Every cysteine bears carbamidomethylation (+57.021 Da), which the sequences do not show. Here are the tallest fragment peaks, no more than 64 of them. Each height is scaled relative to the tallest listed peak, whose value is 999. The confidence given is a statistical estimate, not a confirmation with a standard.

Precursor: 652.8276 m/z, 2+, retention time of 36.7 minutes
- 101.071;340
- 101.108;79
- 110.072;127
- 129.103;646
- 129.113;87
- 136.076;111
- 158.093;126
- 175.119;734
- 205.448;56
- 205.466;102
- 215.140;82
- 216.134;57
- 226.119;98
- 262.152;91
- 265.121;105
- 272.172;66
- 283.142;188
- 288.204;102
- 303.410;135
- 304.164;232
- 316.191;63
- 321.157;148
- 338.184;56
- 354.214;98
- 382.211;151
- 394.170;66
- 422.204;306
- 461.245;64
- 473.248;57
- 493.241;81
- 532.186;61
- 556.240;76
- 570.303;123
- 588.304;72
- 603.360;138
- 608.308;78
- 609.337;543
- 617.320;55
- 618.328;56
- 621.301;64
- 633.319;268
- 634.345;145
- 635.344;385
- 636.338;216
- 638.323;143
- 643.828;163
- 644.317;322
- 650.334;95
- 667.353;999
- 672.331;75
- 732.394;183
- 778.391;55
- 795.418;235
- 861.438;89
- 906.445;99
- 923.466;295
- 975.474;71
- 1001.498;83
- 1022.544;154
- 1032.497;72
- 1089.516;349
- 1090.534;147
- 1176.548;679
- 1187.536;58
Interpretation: KSGGNEVSIEER
P(correct): 99%
Modifications: none; Calculated monoisotopic mass: 1303.6368 Da; Precursor mass error: +2.9 ppm; Bond coverage: 9 of 11; Stretches of unproven order: S8-E10
Ion assignments: y1 = 175.119; y11 = 1176.548; y10 = 1089.516; precursor-NH3²⁺ = 644.317; y5 = 633.319; y2 = 304.164; y6 = 732.394; precursor-H2O²⁺ = 643.828; y1-NH3 = 158.093; y7 = 861.438; Imm-R = 129.113; b10 = 1001.498; a1 = 101.108; b6-NH3 = 556.240; b7 = 672.331; y9 = 1032.497; y8 = 975.474; b2 = 216.134

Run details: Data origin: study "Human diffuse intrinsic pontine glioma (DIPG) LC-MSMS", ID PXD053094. Source organism: Homo sapiens. Conditions of this sample: material: anti-Flag immunoprecipitate from whole-cell lysate; extract: Flag affinity pull-down, SDS-PAGE gel bands. Cleavage enzyme: trypsin. Mass spectrometer: Q Exactive HF. Fragmentation method: HCD.